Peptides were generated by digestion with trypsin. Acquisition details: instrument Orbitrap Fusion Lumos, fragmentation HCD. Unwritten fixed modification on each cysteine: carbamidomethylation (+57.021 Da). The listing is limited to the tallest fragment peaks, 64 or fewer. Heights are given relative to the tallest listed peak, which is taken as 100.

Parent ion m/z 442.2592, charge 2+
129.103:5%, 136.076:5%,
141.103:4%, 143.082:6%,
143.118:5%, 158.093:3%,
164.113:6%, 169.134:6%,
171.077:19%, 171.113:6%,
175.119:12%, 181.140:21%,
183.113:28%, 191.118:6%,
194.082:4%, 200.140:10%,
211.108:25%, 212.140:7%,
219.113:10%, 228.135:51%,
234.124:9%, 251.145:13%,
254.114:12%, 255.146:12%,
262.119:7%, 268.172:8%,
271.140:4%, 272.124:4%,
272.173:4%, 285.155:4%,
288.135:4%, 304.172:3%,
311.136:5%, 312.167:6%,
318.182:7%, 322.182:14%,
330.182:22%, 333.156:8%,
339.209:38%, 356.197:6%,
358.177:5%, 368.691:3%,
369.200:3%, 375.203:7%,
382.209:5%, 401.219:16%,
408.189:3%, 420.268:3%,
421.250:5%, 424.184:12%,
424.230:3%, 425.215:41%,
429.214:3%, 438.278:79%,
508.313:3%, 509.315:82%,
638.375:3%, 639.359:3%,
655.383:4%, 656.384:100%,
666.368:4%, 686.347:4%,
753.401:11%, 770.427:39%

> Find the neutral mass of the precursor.
882.504 Da = 2 × (m/z − 1.00728).

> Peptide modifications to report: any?
Yes. The peptide carries the following: a heavy SILAC label on R8.

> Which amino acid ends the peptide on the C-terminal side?
Arginine (R)

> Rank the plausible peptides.
LNFAVASR[+6.0201]
P(correct): 0.99

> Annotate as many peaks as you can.
143.118 (int. AV-CO), 164.113 (y1-NH3), 171.113 (int. AV), 181.140 (y1), 191.118 (int. FA-CO), 200.140 (a2), 211.108 (b2-NH3), 219.113 (int. FA), 228.135 (b2), 234.124 (int. NF-CO), 251.145 (y2-NH3), 262.119 (int. NF), 268.172 (y2), 318.182 (int. FAV), 322.182 (y3-NH3), 333.156 (int. NFA), 339.209 (y3), 358.177 (b3-NH3), 375.203 (b3), 420.268 (y4-H2O), 421.250 (y4-NH3), 429.214 (b4-NH3), 438.278 (y4), 509.315 (y5), 638.375 (y6-H2O), 639.359 (y6-NH3), 656.384 (y6), 686.347 (b7-NH3), 753.401 (y7-NH3), 770.427 (y7)

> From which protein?
Protein disulfide-isomerase A3 (PDIA3, P30101), residues 297 to 304.

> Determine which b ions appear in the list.
b2 and b3.

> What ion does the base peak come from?
Identity of m/z 656.384: y6 - the last 6 residues (FAVASR), charge 1+.

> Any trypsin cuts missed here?
Count: 0.